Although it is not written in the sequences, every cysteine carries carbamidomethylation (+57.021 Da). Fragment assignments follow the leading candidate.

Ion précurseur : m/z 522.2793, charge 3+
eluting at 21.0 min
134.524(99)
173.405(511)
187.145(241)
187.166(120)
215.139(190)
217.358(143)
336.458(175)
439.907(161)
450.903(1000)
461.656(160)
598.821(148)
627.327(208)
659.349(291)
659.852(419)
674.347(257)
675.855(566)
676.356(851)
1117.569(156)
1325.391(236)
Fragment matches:
y10²⁺ 598.821
y11²⁺ 627.327
y12²⁺ 675.855
y12³⁺ 450.903
b2 215.139
a2 187.145
y12²⁺+i 676.356
Candidate: ITPGIEAHTHAYVR
ID confidence: 60%
Also possible: none
Precursor neutral mass: 1563.816 Da

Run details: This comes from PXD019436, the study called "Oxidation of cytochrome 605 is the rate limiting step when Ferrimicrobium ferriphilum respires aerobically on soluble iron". The sample was sourced from Ferrimicrobium acidiphilum DSM 19497. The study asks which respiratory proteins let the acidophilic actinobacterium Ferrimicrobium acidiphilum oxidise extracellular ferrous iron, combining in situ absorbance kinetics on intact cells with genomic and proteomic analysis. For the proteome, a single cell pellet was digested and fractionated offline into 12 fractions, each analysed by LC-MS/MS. Sample details: strain: DSM 19497; material: cells. Digestion enzyme: trypsin. The measurements used Orbitrap Fusion as the mass spectrometer and HCD for fragmentation.